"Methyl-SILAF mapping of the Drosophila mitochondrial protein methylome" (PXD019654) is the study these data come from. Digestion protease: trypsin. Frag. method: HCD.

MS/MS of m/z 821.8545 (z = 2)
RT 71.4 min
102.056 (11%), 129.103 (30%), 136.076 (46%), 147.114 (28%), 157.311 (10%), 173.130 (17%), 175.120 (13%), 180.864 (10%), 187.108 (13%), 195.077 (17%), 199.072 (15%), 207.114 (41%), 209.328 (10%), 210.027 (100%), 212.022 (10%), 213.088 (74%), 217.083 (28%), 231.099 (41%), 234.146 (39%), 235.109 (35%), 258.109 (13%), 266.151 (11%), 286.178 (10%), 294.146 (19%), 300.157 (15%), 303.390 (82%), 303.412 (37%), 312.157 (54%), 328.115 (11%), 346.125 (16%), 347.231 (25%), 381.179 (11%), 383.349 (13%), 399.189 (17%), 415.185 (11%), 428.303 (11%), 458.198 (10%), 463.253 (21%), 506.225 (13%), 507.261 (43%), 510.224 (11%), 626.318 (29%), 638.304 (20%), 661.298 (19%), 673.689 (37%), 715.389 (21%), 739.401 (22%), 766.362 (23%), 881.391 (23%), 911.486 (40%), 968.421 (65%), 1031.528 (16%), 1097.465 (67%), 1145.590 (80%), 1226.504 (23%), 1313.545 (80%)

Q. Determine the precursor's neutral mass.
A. 1641.694 Da, the result of (m/z minus 1.00728) times 2.

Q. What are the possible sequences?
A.
1) ETVSEESDQMC(+57.02)LSK: 99%

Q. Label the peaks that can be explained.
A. 147.114 [y(1)] | 234.146 [y(2)] | 347.231 [y(3)] | 507.261 [y(4)] | 638.304 [y(5)] | 766.362 [y(6)] | 881.391 [y(7)] | 968.421 [y(8)] | 1097.465 [y(9)] | 1226.504 [y(10)] | 1313.545 [y(11)] | 231.099 [b(2)] | 129.103 [y(1)-H2O] | 213.088 [b(2)-H2O] | 312.157 [b(3)-H2O] | 399.189 [b(4)-H2O] | 102.056 [a(1)] | 328.115 [SEE-H2O internal] | 346.125 [SEE internal]

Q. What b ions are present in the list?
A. b2.

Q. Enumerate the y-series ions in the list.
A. y1, y2, y3, y4, y5, y6, y7, y8, y9, y10 and y11.